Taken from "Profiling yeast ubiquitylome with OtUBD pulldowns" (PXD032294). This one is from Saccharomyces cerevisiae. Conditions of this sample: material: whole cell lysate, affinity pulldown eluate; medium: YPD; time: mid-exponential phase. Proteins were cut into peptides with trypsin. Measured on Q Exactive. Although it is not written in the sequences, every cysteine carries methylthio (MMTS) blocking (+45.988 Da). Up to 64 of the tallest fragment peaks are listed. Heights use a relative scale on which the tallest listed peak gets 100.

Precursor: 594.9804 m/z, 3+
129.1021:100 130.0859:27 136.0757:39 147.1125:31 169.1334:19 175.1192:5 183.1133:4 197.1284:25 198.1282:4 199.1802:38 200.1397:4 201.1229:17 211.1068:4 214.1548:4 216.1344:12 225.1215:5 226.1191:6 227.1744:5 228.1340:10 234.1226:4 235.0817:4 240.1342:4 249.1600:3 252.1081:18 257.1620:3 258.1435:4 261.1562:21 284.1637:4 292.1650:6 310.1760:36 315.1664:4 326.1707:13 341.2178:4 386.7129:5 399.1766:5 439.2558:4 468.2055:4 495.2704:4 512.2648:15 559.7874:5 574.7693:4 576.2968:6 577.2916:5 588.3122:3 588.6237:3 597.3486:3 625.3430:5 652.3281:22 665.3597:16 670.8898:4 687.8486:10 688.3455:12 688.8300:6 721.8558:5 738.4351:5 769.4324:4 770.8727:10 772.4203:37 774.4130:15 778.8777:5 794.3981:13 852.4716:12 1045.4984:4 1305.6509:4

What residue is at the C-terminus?
Lysine, symbol K.

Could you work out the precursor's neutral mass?
1781.919 Da, the result of (m/z minus 1.00728) times 3.

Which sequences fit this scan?
LINHFINHEANAVYK
Est. probability: 0.99
Competing matches: -

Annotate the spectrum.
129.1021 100 y1-H2O
130.0859 27 y1-NH3
136.0757 39 imm(Y)
147.1125 31 y1
169.1334 19 unassigned
175.1192 5 unassigned
183.1133 4 unassigned
197.1284 25 unassigned
198.1282 4 unassigned
199.1802 38 a2
200.1397 4 unassigned
201.1229 17 unassigned
211.1068 4 unassigned
214.1548 4 unassigned
216.1344 12 unassigned
225.1215 5 unassigned
226.1191 6 unassigned
227.1744 5 b2
228.1340 10 unassigned
234.1226 4 unassigned
235.0817 4 unassigned
240.1342 4 unassigned
249.1600 3 unassigned
252.1081 18 unassigned
257.1620 3 unassigned
258.1435 4 unassigned
261.1562 21 unassigned
284.1637 4 unassigned
292.1650 6 y2-H2O
310.1760 36 y2
315.1664 4 unassigned
326.1707 13 unassigned
341.2178 4 b3
386.7129 5 unassigned
399.1766 5 int. NHF
439.2558 4 unassigned
468.2055 4 unassigned
495.2704 4 b8++
512.2648 15 unassigned
559.7874 5 b9++
574.7693 4 unassigned
576.2968 6 unassigned
577.2916 5 y5-NH3
588.3122 3 unassigned
588.6237 3 unassigned
597.3486 3 a5
625.3430 5 b5
652.3281 22 b11++
665.3597 16 y6
670.8898 4 unassigned
687.8486 10 b12++
688.3455 12 b12++ M+1
688.8300 6 unassigned
721.8558 5 y12++
738.4351 5 b6
769.4324 4 unassigned
770.8727 10 unassigned
772.4203 37 unassigned
774.4130 15 unassigned
778.8777 5 y13++
794.3981 13 y7
852.4716 12 b7
1045.4984 4 y9
1305.6509 4 y11

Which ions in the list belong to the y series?
y1, y2, y6, y7, y9, y11, y12 and y13.

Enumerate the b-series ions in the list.
b2, b3, b5, b6, b7, b8, b9, b11 and b12.

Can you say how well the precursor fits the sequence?
Calculation gives m/z 594.9810, hence an error of -1.1 ppm.